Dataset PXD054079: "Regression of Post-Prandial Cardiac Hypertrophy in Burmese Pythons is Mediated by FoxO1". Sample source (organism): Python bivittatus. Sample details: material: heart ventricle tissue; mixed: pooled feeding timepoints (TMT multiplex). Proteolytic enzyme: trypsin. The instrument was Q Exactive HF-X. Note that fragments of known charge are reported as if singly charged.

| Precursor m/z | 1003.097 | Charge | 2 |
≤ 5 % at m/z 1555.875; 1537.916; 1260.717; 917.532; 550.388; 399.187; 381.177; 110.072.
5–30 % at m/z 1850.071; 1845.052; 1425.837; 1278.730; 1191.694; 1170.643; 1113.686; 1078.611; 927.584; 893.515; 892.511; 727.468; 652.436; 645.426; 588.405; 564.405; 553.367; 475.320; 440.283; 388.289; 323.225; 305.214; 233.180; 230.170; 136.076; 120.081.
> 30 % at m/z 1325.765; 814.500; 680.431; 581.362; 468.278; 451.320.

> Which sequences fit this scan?
[TMTpro]-YLVPDSVISYIK[TMTpro]
Confidence in the match: 99%
Runners-up: none found

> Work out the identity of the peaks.
451.320 -> y1 +K[TMTpro] | 564.405 -> y2 +I | 727.468 -> y3 +Y | 814.500 -> y4 +S | 927.584 -> y5 +I | 1113.686 -> y7 +SV | 1325.765 -> y9 +PD | 1537.916 -> y11 +LV | 468.278 -> b1 +[TMTpro]-Y | 581.362 -> b2 +L | 680.431 -> b3 +V | 892.511 -> b5 +PD | 1078.611 -> b7 +SV | 1191.694 -> b8 +I | 1278.730 -> b9 +S | 1260.717 -> b9-H2O | 440.283 -> a1 | 553.367 -> a2 | 652.436 -> a3 | 399.187 -> internal-VPDS | 136.076 -> Y immonium | 305.214 -> tag ion

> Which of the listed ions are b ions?
b1, b2, b3, b5, b7, b8 and b9.

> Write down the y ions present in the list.
y1, y2, y3, y4, y5, y7, y9 and y11.